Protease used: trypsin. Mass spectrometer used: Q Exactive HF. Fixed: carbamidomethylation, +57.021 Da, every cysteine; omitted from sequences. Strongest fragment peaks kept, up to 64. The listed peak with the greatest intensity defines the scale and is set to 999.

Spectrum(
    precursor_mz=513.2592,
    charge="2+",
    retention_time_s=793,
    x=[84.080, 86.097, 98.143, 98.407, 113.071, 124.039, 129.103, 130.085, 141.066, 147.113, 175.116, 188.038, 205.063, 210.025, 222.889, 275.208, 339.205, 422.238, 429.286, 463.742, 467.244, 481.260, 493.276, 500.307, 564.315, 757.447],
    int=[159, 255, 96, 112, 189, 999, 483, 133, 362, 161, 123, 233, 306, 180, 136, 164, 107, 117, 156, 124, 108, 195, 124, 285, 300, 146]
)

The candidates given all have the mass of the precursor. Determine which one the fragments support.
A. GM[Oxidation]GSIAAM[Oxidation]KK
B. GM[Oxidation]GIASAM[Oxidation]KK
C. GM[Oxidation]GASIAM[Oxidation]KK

It is A, GM[Oxidation]GSIAAM[Oxidation]KK. The number of matched b and y ions is 7 for A, 5 for B and 5 for C.

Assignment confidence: 99%
Matched peaks: 84.080 imm. K-NH3, 86.097 imm. L/I, 129.103 y1-H2O, 130.085 y1-NH3, 141.066 b2-CH4SO, 147.113 y1, 205.063 b2, 275.208 y2, 339.205 y6²⁺, 422.238 y3, 481.260 parent-CH4SO²⁺, 493.276 y4, 564.315 y5